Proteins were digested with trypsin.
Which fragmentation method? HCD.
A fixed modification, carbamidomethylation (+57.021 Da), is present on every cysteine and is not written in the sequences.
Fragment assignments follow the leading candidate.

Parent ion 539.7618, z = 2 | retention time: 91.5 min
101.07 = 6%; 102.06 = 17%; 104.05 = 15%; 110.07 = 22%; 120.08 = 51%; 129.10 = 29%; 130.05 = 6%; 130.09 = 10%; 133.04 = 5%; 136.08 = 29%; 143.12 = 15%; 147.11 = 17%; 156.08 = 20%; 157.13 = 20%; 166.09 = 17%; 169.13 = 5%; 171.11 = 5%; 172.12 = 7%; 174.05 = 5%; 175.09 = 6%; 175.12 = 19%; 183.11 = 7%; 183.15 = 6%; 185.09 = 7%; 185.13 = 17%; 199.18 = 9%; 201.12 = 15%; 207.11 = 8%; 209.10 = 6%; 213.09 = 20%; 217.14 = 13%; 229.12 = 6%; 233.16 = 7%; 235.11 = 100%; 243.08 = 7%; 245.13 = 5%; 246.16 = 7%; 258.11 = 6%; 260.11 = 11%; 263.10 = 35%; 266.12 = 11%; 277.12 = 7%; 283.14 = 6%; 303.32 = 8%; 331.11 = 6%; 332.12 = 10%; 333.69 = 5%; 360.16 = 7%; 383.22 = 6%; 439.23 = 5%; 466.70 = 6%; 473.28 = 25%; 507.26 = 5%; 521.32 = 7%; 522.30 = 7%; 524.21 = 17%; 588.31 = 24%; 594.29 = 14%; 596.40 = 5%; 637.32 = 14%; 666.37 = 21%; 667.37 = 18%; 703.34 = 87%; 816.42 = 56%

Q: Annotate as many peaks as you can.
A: 175.12 = y1 +R | 246.16 = y2 +A | 473.28 = y4 +LN | 588.31 = y5 +D | 703.34 = y6 +D | 816.42 = y7 +I | 263.10 = b2 +DF | 235.11 = a2 | 201.12 = internal ID-CO | 229.12 = internal ID | 120.08 = imm F

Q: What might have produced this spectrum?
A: {"DFIDDLNAR": "99%"}

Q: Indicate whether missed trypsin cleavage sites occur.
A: It has none.

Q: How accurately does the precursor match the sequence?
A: Calculated m/z 539.7618 implies an error of 0.0 ppm.

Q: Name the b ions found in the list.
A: b2.

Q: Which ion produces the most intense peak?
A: The ion at m/z 235.11 is a2, corresponding to the first 2 residues (DF), charge 1+, minus CO.